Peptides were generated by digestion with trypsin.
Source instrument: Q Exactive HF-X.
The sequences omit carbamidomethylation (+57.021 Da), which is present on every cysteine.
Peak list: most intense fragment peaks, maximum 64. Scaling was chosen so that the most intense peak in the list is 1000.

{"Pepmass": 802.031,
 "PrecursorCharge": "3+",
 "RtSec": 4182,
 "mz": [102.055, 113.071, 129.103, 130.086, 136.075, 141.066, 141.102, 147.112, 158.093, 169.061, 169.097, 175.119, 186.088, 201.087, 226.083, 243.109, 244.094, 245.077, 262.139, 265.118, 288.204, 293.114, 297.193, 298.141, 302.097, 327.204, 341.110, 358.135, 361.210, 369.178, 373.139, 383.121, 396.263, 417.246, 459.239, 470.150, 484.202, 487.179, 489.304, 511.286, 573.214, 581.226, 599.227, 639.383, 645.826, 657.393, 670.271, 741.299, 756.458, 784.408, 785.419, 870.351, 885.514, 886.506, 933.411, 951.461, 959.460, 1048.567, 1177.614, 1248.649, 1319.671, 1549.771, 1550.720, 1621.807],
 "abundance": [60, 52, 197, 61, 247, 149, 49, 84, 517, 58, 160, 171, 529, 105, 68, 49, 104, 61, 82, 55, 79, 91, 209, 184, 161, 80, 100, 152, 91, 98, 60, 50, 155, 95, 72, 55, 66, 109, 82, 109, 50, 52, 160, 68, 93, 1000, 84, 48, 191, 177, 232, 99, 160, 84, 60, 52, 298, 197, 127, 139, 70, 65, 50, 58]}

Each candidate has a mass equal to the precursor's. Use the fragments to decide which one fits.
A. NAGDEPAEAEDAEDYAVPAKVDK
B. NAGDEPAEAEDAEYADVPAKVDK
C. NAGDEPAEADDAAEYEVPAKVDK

NAGDEPAEADDAAEYEVPAKVDK (C). Tally of matched b and y ions: 11 for A, 11 for B and 16 for C.

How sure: secure
Marked peaks:
ion	m/z
E immonium	102.055
y1-H2O	129.103
y1-NH3	130.086
Y immonium	136.075
int PA-CO	141.102
y1	147.112
a2	158.093
b2-NH3	169.061
int PA	169.097
b2	186.088
int AE	201.087
b3-NH3	226.083
b3	243.109
int AGD	244.094
int DE	245.077
y2	262.139
int EY-CO	265.118
int EY	293.114
int PAK	297.193
int EPA	298.141
int GDE	302.097
b4-NH3	341.110
b4	358.135
y3	361.210
int PAEA	369.178
int AGDE	373.139
int VPAK	396.263
b5-NH3	470.150
int PAEAD	484.202
b5	487.179
y4	489.304
int PAKVD	511.286
y6-H2O	639.383
y6	657.393
y7	756.458
y8	885.514
y18(2+)	959.460
y9	1048.567
y10	1177.614
y11	1248.649
y12	1319.671